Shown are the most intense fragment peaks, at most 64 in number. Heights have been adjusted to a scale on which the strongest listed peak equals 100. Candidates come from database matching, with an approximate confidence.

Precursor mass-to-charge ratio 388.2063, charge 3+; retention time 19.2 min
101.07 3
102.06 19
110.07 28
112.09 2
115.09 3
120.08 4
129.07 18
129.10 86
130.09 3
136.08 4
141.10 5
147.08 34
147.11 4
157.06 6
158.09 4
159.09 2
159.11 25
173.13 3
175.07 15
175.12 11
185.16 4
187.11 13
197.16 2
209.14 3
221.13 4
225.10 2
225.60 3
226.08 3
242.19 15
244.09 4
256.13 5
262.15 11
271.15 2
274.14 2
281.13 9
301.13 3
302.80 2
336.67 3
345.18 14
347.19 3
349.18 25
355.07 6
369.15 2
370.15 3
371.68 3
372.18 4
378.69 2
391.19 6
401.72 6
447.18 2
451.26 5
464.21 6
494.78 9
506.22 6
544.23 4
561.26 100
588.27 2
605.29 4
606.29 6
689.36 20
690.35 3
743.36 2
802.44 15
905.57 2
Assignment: SSSVLKPDSSR
Probability correct: 99%
PTMs: none | Elemental formula: C47H83N15O19 | Intensity explained: 58% | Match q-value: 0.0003 | Observed mass: 1161.597 Da | Order taken from the database: none
Peak assignments:
101.07 3 ?
102.06 19 ?
110.07 28 ?
112.09 2 R-NH3 immonium
115.09 3 ?
120.08 4 ?
129.07 18 ?
129.10 86 ?
130.09 3 ?
136.08 4 ?
141.10 5 ?
147.08 34 a2
147.11 4 ?
157.06 6 b2-H2O
158.09 4 y1-NH3
159.09 2 ?
159.11 25 int(SV-CO)
173.13 3 ?
175.07 15 b2
175.12 11 y1
185.16 4 ?
187.11 13 int(SV)
197.16 2 ?
209.14 3 ?
221.13 4 ?
225.10 2 ?
225.60 3 ?
226.08 3 ?
242.19 15 int(LK)
244.09 4 b3-H2O
256.13 5 int(SSV-H2O)
262.15 11 y2
271.15 2 ?
274.14 2 int(SSV)
281.13 9 y5²⁺
301.13 3 ?
302.80 2 ?
336.67 3 y6-NH3²⁺
345.18 14 y6²⁺
347.19 3 ?
349.18 25 y3
355.07 6 ?
369.15 2 ?
370.15 3 ?
371.68 3 ?
372.18 4 ?
378.69 2 ?
391.19 6 ?
401.72 6 y7²⁺
447.18 2 y4-NH3
451.26 5 y8²⁺
464.21 6 y4
494.78 9 y9²⁺
506.22 6 ?
544.23 4 y5-NH3
561.26 100 y5
588.27 2 ?
605.29 4 ?
606.29 6 ?
689.36 20 y6
690.35 3 ?
743.36 2 ?
802.44 15 y7
905.57 2 ?

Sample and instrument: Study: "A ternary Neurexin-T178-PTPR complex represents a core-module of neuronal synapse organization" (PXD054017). Species in the dataset: Mus musculus and Rattus norvegicus. enzyme=trypsin.